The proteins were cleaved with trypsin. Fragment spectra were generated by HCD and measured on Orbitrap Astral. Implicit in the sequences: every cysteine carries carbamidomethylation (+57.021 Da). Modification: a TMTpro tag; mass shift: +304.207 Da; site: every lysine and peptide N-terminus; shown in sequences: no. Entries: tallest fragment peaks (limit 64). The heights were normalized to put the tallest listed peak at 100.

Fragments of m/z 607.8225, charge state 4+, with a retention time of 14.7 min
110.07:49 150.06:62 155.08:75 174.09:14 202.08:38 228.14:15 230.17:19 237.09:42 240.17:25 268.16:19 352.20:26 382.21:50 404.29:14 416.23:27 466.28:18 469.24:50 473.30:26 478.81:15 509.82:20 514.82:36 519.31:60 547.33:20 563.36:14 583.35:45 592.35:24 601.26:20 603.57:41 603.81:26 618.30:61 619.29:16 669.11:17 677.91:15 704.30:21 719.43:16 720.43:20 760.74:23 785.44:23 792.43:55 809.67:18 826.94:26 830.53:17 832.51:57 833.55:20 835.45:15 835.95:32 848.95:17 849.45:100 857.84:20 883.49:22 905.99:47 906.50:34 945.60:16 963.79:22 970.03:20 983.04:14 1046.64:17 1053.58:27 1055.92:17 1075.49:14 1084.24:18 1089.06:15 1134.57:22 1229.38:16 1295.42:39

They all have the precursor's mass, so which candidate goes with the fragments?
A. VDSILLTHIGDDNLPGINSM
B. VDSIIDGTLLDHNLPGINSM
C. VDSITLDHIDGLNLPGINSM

A fits best. Per candidate, the matched b and y ions number 15 for A, 11 for B and 10 for C.

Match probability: 0.99
Explained peaks:
110.07 → Imm-H
150.06 → y(1)
155.08 → int PG
174.09 → int NS-CO
202.08 → int NS
228.14 → int NL
237.09 → y(2)
268.16 → int LPG
352.20 → int LTH
382.21 → int NLPG
404.29 → b(1)
469.24 → int PGINS
519.31 → b(2)
583.35 → b(8)-H2O++
592.35 → b(8)++
601.26 → y(6)-NH3
603.57 → p-NH3++++
603.81 → p-NH3++++ isotope
618.30 → y(6)
719.43 → b(4)
792.43 → b(12)++
832.51 → b(5)
849.45 → b(13)++
905.99 → b(14)++
945.60 → b(6)
983.04 → b(16)++
1046.64 → b(7)
1075.49 → y(10)